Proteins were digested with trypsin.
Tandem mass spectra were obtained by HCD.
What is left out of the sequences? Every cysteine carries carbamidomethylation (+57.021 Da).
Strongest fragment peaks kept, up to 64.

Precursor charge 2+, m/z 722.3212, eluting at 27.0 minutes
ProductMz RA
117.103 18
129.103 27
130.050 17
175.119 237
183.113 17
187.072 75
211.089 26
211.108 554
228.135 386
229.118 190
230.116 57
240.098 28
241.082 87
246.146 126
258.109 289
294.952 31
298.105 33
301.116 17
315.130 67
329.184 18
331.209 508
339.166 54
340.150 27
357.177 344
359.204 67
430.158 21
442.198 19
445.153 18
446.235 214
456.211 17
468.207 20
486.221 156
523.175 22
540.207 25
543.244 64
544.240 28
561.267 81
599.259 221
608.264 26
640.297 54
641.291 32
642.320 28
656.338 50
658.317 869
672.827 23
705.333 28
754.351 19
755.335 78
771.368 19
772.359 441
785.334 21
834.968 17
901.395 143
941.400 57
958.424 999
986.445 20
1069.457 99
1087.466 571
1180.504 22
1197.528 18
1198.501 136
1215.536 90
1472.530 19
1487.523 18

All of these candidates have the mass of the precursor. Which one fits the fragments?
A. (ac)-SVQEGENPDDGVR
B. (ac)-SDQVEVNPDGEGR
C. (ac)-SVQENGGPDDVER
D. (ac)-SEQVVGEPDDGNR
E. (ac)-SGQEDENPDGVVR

Choice A ((ac)-SVQEGENPDDGVR). b and y ions matched to peaks: 17 for A, 2 for B, 10 for C, 5 for D and 4 for E.

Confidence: very high, 99%
Annotated peaks: b1 = 130.050, y1 = 175.119, int(EG) = 187.072, b2-H2O = 211.108, int(VQ) = 228.135, b2 = 229.118, int(QE-CO) = 230.116, int(QE-H2O) = 240.098, int(QE) = 258.109, int(GEN) = 301.116, int(QEG) = 315.130, a3 = 329.184, y3 = 331.209, b3-H2O = 339.166, b3-NH3 = 340.150, b3 = 357.177, int(EGEN) = 430.158, y8-H2O^2 = 442.198, y4 = 446.235, b4-H2O = 468.207, b4 = 486.221, b5 = 543.244, y10^2 = 544.240, y5 = 561.267, y11-H2O^2 = 599.259, y11^2 = 608.264, y6-NH3 = 641.291, y6 = 658.317, y7-H2O = 754.351, y7-NH3 = 755.335, y7 = 772.359, y8 = 901.395, y9-NH3 = 941.400, y9 = 958.424, y10-H2O = 1069.457, y10 = 1087.466, y11-H2O = 1197.528, y11-NH3 = 1198.501, y11 = 1215.536